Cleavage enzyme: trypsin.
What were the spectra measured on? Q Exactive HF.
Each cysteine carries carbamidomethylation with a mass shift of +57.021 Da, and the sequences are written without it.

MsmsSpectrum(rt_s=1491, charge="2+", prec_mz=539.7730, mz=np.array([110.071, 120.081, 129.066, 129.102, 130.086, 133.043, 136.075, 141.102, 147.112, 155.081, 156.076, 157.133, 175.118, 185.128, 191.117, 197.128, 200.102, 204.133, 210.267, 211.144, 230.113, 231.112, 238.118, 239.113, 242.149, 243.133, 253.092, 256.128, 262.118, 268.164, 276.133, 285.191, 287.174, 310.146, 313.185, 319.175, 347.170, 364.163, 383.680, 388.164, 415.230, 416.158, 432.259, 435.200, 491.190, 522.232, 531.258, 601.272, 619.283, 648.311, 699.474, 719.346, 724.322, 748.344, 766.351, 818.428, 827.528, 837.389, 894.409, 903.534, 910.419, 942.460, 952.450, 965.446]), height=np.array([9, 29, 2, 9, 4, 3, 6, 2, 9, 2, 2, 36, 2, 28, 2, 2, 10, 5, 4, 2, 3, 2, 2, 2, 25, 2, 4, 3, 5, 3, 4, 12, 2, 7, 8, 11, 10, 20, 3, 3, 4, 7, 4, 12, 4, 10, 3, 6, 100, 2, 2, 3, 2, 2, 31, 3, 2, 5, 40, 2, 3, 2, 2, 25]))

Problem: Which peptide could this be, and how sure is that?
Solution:
* IAGAFPSACGK | 0.99

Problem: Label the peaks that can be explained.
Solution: 619.283 y_6, 894.409 y_9, 157.133 a_2, 766.351 y_7, 120.081 imm F, 185.128 b_2, 965.446 y_10, 242.149 b_3, 364.163 y_3, 285.191 a_4, 435.200 y_4, 200.102 internal AGA, 522.232 y_5, 347.170 internal AGAF, 129.102 y_1-H2O, 147.112 y_1, 313.185 b_4, 416.158 internal PSAC, 310.146 y_6 2+, 601.272 y_6-H2O, 837.389 y_8, 204.133 y_2, 276.133 internal GAF, 130.086 y_1-NH3, 256.128 internal PSA, 383.680 y_7 2+, 531.258 prec-NH3 2+, 133.043 imm C(cam), 129.066 internal AG, 238.118 internal PSA-H2O, 748.344 y_7-H2O

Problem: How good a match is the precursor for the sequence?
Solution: Referenced to the computed m/z of 539.7711, the error is +3.5 ppm.

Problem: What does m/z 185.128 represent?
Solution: Ion: b_2. m/z: 185.128. Corresponds to the first 2 residues (IA), charge 1+.

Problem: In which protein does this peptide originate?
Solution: phosphoenolpyruvate carboxykinase (GTP) (LOC116303070, A0A6P8IMW7, Actinia tenebrosa), residues 303 to 313.